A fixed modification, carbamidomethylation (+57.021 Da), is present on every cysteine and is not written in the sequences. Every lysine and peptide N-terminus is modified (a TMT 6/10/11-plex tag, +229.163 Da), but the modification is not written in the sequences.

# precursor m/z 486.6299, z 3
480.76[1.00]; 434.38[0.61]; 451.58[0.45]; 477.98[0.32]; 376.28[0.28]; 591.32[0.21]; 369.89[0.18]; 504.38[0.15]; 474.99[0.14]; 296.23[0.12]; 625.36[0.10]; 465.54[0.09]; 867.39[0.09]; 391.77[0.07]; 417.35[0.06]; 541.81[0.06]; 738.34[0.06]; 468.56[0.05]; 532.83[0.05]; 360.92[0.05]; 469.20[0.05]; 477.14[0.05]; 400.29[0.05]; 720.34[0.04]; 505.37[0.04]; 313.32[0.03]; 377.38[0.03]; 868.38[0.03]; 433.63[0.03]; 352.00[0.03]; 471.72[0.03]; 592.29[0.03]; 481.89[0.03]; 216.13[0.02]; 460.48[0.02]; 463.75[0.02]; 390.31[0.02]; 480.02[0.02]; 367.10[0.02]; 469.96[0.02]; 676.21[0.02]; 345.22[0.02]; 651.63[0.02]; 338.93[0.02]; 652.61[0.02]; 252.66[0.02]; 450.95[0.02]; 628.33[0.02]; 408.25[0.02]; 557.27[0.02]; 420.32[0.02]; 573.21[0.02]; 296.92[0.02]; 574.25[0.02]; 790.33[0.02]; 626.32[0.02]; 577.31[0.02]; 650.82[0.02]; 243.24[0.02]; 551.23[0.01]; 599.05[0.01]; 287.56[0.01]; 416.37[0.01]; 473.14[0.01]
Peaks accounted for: 296.23: y3^2+; 313.32: b4^2+; 369.89: b5^2+; 376.28: y1; 377.38: y1 13C; 400.29: b2; 417.35: y5^2+; 434.38: b6^2+; 477.98: b7^2+; 480.76: p-18^3+; 504.38: y2; 505.37: y2 13C; 541.81: b8^2+; 591.32: y3; 592.29: y3 13C; 625.36: b4; 626.32: b4 13C; 720.34: y4; 738.34: b5; 867.39: b6; 868.38: b6 13C
ID: GIPQLESQK, 0.99
Mods: only the fixed ones
Formula: C59[13C]8H114N14[15N]2O19
Calculated mass: 1456.8655 Da
Precursor error: +1.6 ppm
Intensity explained: 68%
Cleavages seen: 6 of 8
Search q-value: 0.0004
Source protein: E3 ubiquitin-protein ligase UBR1 (Ubr1, O70481)
Taxon: Mus musculus
Measured neutral mass: 1456.868 Da

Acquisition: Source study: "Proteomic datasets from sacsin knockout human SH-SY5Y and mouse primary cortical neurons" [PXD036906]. Sample origin: Mus musculus. The enzyme used for digestion was trypsin. MS/MS fragmentation: CID. MS2 resolution: low (0.5 m/z tolerance).